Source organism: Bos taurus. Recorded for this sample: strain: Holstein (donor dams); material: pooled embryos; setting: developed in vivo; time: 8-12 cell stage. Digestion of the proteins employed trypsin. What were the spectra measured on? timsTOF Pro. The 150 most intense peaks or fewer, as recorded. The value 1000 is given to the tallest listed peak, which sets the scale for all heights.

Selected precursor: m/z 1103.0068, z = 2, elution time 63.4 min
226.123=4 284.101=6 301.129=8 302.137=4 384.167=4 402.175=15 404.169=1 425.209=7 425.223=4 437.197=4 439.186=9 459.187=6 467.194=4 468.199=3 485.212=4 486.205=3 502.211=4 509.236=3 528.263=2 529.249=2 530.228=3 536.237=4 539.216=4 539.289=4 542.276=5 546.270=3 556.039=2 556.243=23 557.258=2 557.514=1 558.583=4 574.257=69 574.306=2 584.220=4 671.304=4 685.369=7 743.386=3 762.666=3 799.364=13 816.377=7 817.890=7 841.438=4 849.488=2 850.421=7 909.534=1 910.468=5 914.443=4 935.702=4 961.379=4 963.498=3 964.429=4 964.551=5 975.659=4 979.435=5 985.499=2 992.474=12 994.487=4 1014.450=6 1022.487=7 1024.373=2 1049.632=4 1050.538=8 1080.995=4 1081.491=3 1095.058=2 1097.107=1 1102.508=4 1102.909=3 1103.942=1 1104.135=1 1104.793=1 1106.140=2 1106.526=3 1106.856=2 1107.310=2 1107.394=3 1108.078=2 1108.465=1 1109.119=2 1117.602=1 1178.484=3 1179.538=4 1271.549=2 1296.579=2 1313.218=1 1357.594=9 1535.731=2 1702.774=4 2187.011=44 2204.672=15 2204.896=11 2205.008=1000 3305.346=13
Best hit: YHTTAPQLDADGSYFLYSR - weak
Ions assigned: 301.129 [b2]; 384.167 [b3-H2O]; 402.175 [b3]; 425.209 [y3]; 485.212 [b4-H2O]; 546.270 [a5]; 556.243 [b5-H2O]; 574.257 [b5]; 671.304 [b6]; 685.369 [y5]; 799.364 [b7]; 816.377 [y14^2]; 992.474 [y8]; 1357.594 [b13]; 1702.774 [y15]